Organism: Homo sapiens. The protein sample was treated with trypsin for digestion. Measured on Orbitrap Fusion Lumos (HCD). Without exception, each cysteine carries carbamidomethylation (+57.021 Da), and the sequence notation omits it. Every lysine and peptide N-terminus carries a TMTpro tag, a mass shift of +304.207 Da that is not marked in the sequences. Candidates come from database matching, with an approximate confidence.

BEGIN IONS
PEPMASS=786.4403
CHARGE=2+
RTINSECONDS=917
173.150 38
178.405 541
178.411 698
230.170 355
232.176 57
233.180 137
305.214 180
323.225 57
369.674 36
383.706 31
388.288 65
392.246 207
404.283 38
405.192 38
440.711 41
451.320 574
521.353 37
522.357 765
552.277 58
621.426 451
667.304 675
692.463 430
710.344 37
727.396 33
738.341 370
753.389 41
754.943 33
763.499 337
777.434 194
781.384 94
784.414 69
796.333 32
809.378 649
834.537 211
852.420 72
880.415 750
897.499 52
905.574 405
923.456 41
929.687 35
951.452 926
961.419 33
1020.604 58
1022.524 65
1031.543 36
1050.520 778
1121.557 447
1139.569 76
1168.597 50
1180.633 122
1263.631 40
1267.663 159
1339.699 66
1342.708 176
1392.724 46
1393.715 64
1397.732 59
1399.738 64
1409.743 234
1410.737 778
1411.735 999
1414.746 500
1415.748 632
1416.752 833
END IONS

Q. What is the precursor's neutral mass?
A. 1570.866 Da [(m/z − 1.00728) × 2].

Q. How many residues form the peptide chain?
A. It contains 10 residues.

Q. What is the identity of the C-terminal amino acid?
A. Residue: lysine (K).

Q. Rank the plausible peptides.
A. SCDAAAAVAK (prob. 0.99)

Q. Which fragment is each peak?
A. 305.214 is tag ion, 392.246 is b1, 451.320 is y1, 522.357 is y2, 552.277 is b2, 621.426 is y3, 667.304 is b3, 692.463 is y4, 710.344 is a4, 738.341 is b4, 763.499 is y5, 777.434 is prec-H2O++, 781.384 is a5, 809.378 is b5, 834.537 is y6, 852.420 is a6, 880.415 is b6, 905.574 is y7, 923.456 is a7, 951.452 is b7, 1020.604 is y8, 1022.524 is a8, 1050.520 is b8, 1121.557 is b9, 1180.633 is y9